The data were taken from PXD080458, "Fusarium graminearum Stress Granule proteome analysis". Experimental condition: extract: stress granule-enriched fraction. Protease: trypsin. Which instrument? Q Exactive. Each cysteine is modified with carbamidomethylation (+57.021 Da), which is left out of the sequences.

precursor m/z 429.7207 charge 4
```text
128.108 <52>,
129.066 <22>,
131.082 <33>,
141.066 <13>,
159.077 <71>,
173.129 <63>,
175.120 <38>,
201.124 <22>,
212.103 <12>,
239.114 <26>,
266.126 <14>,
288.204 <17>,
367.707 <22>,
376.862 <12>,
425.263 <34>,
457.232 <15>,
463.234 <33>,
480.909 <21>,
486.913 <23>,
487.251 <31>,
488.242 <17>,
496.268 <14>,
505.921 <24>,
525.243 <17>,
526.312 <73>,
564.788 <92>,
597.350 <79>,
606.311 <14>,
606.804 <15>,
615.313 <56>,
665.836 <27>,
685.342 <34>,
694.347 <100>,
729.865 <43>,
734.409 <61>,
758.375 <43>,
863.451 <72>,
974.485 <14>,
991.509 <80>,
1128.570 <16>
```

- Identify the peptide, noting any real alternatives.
  VTGAGTTHQEHATHLR, probability 99%

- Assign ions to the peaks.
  {"internal-GA": 129.066, "internal-TG-CO": 131.082, "internal-TG-H2O": 141.066, "internal-TG": 159.077, "a2": 173.129, "y1": 175.120, "b2": 201.124, "internal-TH": 239.114, "internal-HQ": 266.126, "y2": 288.204, "y6^2+": 367.707, "y9^3+": 376.862, "y3": 425.263, "y12^3+": 463.234, "y13^3+": 486.913, "b6": 487.251, "y14^3+": 505.921, "y4": 526.312, "y9^2+": 564.788, "y5": 597.350, "y10-H2O^2+": 606.311, "y10-NH3^2+": 606.804, "y10^2+": 615.313, "y11^2+": 665.836, "y12-H2O^2+": 685.342, "y12^2+": 694.347, "y13^2+": 729.865, "y6": 734.409, "y14^2+": 758.375, "y7": 863.451, "y8-NH3": 974.485, "y8": 991.509, "y9": 1128.570}